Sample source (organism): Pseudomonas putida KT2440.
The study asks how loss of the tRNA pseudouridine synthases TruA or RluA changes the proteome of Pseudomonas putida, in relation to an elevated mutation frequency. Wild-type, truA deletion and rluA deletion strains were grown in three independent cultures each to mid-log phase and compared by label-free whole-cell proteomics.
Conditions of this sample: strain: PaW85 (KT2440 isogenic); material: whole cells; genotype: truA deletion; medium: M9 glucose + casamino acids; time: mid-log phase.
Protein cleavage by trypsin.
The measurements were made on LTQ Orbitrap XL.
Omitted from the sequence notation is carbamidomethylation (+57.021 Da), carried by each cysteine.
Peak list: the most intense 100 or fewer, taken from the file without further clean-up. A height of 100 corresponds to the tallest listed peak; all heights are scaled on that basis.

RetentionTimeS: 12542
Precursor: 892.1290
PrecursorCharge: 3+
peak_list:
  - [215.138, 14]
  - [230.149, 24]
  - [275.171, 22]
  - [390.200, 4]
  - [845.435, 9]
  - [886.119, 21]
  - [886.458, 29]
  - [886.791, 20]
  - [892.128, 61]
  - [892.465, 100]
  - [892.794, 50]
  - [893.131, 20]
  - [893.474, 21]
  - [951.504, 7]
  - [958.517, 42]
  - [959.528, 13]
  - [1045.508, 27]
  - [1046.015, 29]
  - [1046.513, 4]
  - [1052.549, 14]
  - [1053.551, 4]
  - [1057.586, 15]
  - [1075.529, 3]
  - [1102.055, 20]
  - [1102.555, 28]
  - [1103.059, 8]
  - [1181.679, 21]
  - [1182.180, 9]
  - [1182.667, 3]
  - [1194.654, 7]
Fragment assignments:
- 892.465: p+++ iso1
- 892.128: p+++
- 892.794: p+++ iso2
- 958.517: y9
- 886.458: p-H2O+++ iso1
- 1046.015: y19++ iso1
- 1102.555: y20++ iso1
- 1045.508: y19++
- 230.149: TK internal
- 275.171: y3
- 886.119: p-H2O+++
- 893.131: p+++ iso3
- 886.791: p-H2O+++ iso2
- 1102.055: y20++
- 1057.586: y10
- 215.138: a2
- 959.528: y9 iso1
- 845.435: y8
- 1103.059: y20++ iso2
- 1194.654: y11
- 1046.513: y19++ iso2
- 390.200: y4
Putative peptide: EITKLFENEAAFSHVLELNVDGAK [0.90]
Mods: none
Calculated monoisotopic mass: 2673.3650 Da
Backbone bonds with an ion: 8 of 23
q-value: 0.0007
Protein: Large ribosomal subunit protein bL25 (rplY, Q88PX7)
Location: 48-71
Organism: Pseudomonas putida